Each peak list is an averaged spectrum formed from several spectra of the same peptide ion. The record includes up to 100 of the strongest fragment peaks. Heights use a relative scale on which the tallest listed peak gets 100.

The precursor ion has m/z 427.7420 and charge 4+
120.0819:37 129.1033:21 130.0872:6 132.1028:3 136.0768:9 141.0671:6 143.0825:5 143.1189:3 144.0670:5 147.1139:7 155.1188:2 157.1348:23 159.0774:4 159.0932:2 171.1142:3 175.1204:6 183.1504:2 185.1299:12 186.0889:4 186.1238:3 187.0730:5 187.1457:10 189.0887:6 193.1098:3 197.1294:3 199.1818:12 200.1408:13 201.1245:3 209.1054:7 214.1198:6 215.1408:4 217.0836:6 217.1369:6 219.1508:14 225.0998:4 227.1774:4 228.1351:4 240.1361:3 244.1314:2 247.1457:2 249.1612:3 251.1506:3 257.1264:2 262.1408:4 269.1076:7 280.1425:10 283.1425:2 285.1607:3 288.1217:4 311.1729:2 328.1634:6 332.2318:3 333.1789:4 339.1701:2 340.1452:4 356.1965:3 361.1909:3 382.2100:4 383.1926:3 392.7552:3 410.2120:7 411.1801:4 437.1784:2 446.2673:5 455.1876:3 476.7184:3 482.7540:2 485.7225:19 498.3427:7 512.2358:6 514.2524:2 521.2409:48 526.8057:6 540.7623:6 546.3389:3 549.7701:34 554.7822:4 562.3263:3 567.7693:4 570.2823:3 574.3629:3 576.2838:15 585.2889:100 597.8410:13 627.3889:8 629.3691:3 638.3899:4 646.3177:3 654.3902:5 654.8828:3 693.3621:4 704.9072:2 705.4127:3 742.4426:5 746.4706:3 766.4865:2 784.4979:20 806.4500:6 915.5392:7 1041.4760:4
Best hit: LADTIAAHMPLKLADK
Probability: 0.99
Mods: none; Chemical formula: C76H130N20O22S; Share of listed intensity explained: 22%; Cleavages seen: 13 of 15
Assigned peaks: 147.1139 is y1, 262.1408 is y2, 333.1789 is y3, 446.2673 is y4, 574.3629 is y5, 784.4979 is y7, 392.7552 is y7^2, 915.5392 is y8, 526.8057 is y9^2, 562.3263 is y10^2, 597.8410 is y11^2, 654.3902 is y12^2, 704.9072 is y13^2, 185.1299 is b2, 129.1033 is y1-H2O, 130.0872 is y1-NH3, 244.1314 is y2-H2O, 766.4865 is y7-H2O, 383.1926 is b4-H2O, 157.1348 is a2, 654.8828 is y12^2 iso1, 705.4127 is y13^2 iso1

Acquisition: The sample was sourced from Escherichia coli. Acquired with HCD fragmentation.